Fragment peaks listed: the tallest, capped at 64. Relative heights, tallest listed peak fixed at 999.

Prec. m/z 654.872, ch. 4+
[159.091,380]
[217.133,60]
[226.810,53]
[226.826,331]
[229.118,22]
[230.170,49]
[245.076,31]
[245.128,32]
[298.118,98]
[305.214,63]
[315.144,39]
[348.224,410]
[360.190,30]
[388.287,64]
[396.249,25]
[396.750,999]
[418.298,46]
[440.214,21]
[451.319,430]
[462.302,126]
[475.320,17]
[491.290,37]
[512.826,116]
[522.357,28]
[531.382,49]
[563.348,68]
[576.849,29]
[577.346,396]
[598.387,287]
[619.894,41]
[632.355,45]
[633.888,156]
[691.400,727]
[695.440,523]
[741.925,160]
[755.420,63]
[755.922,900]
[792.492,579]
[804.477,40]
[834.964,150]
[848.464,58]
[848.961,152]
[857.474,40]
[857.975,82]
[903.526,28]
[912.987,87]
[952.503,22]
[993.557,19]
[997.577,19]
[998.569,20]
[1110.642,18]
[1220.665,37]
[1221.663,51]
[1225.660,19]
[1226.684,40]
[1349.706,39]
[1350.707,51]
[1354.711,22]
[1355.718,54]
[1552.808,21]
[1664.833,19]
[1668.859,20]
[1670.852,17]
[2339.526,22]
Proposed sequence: [+304.2071]-WK[+304.2071]TEIDEWQPPFK[+304.2071] (confidence 0.99)
Modifications: a TMTpro tag on the N-terminus, a TMTpro tag on K2 and a TMTpro tag on K13; Stretches of unproven order: none
Annotated peaks: {"W immonium": 159.09, "PF-CO internal": 217.13, "ID internal": 229.12, "DE internal": 245.08, "PF internal": 245.13, "tag ion": 305.21, "WQ internal": 315.14, "y3(2+)": 348.22, "y4(2+)": 396.75, "y1": 451.32, "b2(2+)": 462.30, "b1": 491.29, "b3(2+)": 512.83, "b4(2+)": 577.35, "y2": 598.39, "b5(2+)": 633.89, "b6(2+)": 691.40, "y3": 695.44, "b7(2+)": 755.92, "y4": 792.49, "b8(2+)": 848.96, "y5-NH3": 903.53, "b9(2+)": 912.99, "b10-H2O(2+)": 952.50, "y8": 1350.71}

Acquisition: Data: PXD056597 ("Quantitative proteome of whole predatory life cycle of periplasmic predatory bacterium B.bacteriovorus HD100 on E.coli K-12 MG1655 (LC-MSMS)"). In terms of species, the sample is from Bdellovibrio bacteriovorus HD100. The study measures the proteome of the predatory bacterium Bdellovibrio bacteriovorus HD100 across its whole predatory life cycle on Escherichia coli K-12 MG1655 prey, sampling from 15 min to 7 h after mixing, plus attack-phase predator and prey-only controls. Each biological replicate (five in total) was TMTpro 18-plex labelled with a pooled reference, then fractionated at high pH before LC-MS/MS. Recorded for this sample: strain: HD100 and K-12 MG1655; material: cell pellet; genotype: wild type; medium: Ca/HEPES buffer. Proteolysis was carried out with trypsin. Data were collected on Orbitrap Fusion Lumos.